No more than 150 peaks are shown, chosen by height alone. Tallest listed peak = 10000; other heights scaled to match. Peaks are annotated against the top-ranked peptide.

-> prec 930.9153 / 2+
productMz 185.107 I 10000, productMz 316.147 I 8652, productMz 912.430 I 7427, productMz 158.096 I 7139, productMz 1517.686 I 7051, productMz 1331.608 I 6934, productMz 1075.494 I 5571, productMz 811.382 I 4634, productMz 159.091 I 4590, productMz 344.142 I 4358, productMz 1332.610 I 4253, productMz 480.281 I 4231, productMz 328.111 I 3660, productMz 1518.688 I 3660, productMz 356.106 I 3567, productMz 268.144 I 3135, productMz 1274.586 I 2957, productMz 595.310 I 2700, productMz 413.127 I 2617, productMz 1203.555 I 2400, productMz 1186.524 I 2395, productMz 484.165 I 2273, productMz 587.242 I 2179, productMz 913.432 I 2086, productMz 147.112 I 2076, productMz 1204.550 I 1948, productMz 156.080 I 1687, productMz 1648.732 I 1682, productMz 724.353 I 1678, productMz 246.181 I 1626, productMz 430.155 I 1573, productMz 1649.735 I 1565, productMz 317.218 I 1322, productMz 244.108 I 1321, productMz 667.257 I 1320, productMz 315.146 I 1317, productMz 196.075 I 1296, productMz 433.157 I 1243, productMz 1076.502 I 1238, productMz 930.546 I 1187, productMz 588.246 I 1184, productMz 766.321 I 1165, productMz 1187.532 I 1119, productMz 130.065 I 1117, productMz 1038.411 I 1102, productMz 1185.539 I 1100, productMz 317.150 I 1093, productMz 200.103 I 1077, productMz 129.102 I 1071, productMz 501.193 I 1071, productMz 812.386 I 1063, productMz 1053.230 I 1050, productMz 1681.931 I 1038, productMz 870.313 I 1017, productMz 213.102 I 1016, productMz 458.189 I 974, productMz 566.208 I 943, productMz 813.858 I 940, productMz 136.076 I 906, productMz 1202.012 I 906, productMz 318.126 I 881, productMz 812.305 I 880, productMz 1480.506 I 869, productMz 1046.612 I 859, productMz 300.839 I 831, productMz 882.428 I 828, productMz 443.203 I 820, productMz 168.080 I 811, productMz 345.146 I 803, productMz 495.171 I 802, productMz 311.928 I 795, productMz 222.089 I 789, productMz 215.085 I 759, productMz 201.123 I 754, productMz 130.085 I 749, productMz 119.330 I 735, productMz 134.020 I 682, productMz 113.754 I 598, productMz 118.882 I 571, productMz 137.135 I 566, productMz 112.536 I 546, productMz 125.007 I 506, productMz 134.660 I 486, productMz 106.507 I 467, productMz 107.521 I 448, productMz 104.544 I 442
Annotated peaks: y1 at 147.112, y2 at 246.181, y3 at 317.218, y4 at 480.281, y5 at 595.310, y6 at 724.353, y7 at 811.382, y8 at 912.430, y9 at 1075.494, y10 at 1203.555, y11 at 1274.586, y12 at 1331.608, y13 at 1517.686, y14 at 1648.732, b1 at 213.102, b2 at 344.142, b4 at 587.242, y1-H2O at 129.102, y1-NH3 at 130.085, y10-H2O at 1185.539, y10-NH3 at 1186.524, a1 at 185.107, a2 at 316.147, internal-AQ at 200.103, internal-WG at 244.108, internal-WGA at 315.146, internal-MW at 318.126, internal-TSED at 433.157, internal-WGAQ at 443.203, internal-SEDY at 495.171, imm Y at 136.076, imm W at 159.091, a2+i at 317.150, b2+i at 345.146, b4+i at 588.246, y7+i at 812.386, y8+i at 913.432, y9+i at 1076.502, y10-NH3+i at 1187.532, y10+i at 1204.550, y12+i at 1332.610, y13+i at 1518.688, y14+i at 1649.735
Match: [Delta:H(2)C(2)]-WMWGAQYTSEDYAVK, 80%

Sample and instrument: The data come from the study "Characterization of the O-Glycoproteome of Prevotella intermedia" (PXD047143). Sample: Prevotella intermedia ATCC 25611 = DSM 20706. The sample: strain: ATCC 25611. enzyme=trypsin. Instrument = Orbitrap Fusion Lumos.